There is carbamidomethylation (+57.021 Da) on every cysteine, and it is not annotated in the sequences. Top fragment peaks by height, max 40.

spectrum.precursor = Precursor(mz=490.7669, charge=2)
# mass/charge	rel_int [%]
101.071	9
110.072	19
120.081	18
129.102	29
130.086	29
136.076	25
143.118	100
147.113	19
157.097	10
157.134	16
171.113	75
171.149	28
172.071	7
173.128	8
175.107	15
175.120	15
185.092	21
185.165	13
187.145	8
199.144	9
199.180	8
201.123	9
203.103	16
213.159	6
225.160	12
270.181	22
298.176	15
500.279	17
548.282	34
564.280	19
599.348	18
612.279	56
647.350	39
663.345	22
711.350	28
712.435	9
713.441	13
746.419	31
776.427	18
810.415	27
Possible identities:
1) AVVVGNM[Oxidation]FK [firm, 99%]
PTMs: oxidation on M7 | Molecular formula: C44H73N11O12S | Mass error: +3.2 ppm | Intensity explained: 63% | Source protein: Titin isoform X1 (ttn.2, A0AC58GHF7) | Residues: 20010-20018 | Neutral mass: 979.519 Da | Order taken from the database: A1-V2, G5-F8
Interpreted peaks: {"a2+": 143.12, "b2+": 171.11, "y5+": 612.28, "y6-CH4SO+": 647.35, "y5-CH4SO+": 548.28, "y7-CH4SO+": 746.42, "y1-NH3+": 130.09, "y1-H2O+": 129.10, "internal VV-CO": 171.15, "y6+": 711.35, "y7+": 810.42, "b3+": 270.18, "y1+": 147.11, "imm(F)": 120.08, "internal VG": 157.10, "internal VV": 199.14, "internal GN": 172.07}

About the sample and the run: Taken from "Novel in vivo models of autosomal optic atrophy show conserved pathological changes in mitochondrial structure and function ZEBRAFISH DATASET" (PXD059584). Organism: Danio rerio. Conditions of this sample: material: larval heads. Digestion enzyme: trypsin. Acquisition instrument: Q Exactive. These are deconvoluted peaks, so an ion of higher charge, the precursor included, can appear at its 1+ m/z.